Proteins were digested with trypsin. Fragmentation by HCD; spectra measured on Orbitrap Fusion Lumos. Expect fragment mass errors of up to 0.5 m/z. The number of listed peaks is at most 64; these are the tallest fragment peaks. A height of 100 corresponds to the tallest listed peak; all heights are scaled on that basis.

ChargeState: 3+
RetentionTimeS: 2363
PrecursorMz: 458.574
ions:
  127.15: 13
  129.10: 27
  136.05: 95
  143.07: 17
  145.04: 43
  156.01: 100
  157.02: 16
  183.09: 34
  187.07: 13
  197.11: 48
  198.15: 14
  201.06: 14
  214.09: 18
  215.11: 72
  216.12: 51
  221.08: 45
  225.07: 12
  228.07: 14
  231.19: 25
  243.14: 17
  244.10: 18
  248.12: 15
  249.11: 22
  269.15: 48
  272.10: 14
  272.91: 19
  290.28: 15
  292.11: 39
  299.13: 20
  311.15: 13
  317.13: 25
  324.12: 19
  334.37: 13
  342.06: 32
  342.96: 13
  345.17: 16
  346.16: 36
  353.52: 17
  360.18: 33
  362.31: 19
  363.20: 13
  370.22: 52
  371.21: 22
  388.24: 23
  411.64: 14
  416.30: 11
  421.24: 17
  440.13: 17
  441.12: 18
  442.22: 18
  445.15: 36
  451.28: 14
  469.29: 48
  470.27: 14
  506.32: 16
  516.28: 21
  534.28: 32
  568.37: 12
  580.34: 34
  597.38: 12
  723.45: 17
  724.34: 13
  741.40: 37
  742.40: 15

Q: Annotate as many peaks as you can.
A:
* 156.01 = y1 +H
* 269.15 = y2 +L
* 370.22 = y3 +T
* 469.29 = y4 +V
* 597.38 = y5 +Q
* 741.40 = y7 +GS
* 243.14 = b2 +EI
* 534.28 = b5 +YGA
* 317.13 = b6++ +V
* 346.16 = b7++ +G
* 451.28 = y4-H2O
* 388.24 = b3-H2O
* 516.28 = b5-H2O
* 215.11 = a2
* 506.32 = a5
* 136.05 = imm(Y)
* 470.27 = y4 13C
* 742.40 = y7 13C

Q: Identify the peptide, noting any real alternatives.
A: EIYGAVGSQVTLH [0.99]

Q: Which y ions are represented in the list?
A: y1, y2, y3, y4, y5 and y7.